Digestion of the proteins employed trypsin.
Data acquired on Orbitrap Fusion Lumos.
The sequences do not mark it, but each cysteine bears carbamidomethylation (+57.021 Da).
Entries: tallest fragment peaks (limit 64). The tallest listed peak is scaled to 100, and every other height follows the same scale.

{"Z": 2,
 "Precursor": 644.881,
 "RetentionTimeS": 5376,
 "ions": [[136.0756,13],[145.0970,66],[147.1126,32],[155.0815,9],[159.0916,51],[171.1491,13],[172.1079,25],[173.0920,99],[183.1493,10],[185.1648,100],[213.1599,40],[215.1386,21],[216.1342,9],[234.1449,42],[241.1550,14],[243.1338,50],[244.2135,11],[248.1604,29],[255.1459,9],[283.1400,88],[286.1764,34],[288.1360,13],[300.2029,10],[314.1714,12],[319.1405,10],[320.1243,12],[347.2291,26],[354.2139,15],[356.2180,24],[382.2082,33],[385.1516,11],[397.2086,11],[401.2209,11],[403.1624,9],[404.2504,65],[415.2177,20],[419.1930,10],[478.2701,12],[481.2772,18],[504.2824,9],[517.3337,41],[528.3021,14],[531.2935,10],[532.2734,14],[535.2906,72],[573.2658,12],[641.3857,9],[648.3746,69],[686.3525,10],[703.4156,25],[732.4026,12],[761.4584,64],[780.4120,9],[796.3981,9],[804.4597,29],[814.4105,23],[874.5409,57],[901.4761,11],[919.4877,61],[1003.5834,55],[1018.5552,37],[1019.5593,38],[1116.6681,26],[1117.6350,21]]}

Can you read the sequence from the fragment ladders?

The uncharged mass of the precursor at m/z 644.881 (2+) is 1287.747 Da.

For the y series, read from the C-terminus and start from water plus a proton (19.018):
y1 147.1126: +128.0948 = K
y2 248.1604: +101.0478 = T
y3 347.2291: +99.0687 = V
y4 478.2701: +131.0410 = M
y5 535.2906: +57.0205 = G
y6 648.3746: +113.0840 = L/I
y7 761.4584: +113.0838 = L/I
y8 874.5409: +113.0825 = L/I
y9 1003.5834: +129.0425 = E
y10 1116.6681: +113.0847 = L/I
Spacing between the final y ion and MH+: 172.09 = a gap that fits A + T (order open)

Beginning at a proton (1.007), read the b ions from the N-terminus:
b2 173.0920: +172.0847 = a gap that fits A + T (order open)
b3 286.1764: +113.0844 = L/I
b4 415.2177: +129.0413 = E
b5 528.3021: +113.0844 = L/I
b6 641.3857: +113.0836 = L/I

So far the sequence reads {172.0847}LELLLGMVTK, with masses in place of the unread parts. Any L could be I.

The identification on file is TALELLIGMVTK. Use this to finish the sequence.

The gap of 172.0847 is TA, calculated 172.085.
Its calculated mass is 1287.747 Da, and the precursor gives 1287.747.

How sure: 0.99
Annotation:
b2	173.0920
y5	535.2906
y6	648.3746
a2	145.0970
y7	761.4584
y8	874.5409
y9	1003.5834
b3	286.1764
y1	147.1126
y2	248.1604
y3	347.2291
y10	1116.6681
int. LEL	356.2180
b4	415.2177
b5	528.3021
int. GMV	288.1360
y4	478.2701
int. ALE	314.1714
int. IGMV	401.2209
b4-H2O	397.2086
b6	641.3857
b2-H2O	155.0815
Looks chimeric with: VLNGFPGQVVDTWLGLSK (3+, m/z 644.02): b2 213.1599, y2 234.1449, y4 404.2504, y5 517.3337, b5 531.2935, y6 703.4156, y7 804.4597, y8 919.4877, y9 1018.5552